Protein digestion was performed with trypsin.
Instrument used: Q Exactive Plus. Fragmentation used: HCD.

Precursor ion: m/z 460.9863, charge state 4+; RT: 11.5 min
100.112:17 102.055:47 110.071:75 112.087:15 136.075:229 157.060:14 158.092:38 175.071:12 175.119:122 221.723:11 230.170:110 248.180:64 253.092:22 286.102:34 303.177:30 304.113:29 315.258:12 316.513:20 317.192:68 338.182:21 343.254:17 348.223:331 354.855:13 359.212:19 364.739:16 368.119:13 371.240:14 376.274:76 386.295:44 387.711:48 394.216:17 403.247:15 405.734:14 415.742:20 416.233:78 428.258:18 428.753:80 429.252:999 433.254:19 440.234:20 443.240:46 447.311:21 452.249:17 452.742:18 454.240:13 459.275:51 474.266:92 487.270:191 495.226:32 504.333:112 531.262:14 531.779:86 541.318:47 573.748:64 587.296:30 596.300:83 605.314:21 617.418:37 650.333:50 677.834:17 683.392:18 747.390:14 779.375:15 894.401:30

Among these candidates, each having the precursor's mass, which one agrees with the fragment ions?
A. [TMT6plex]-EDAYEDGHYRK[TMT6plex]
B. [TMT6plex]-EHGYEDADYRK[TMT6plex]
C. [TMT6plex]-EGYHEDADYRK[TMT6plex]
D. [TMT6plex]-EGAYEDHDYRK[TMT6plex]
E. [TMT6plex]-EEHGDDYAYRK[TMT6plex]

(D)

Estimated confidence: very high, 99%
Identified fragments: 348.223 y3^2, 136.075 Imm-Y, 487.270 b3, 230.170 whole tag, 474.266 y5^2, 531.779 y6^2, 596.300 y7^2, 416.233 b2, 376.274 y1, 110.071 Imm-H, 573.748 b8^2, 459.275 a3, 650.333 b4, 102.055 Imm-E, 894.401 b6, 587.296 y7-H2O^2, 316.513 y5^3, 359.212 b1, 677.834 y8^2, 779.375 b5, 112.087 Imm-R-NH3, 405.734 y4^2, 368.119 internal DHD, 354.855 y6^3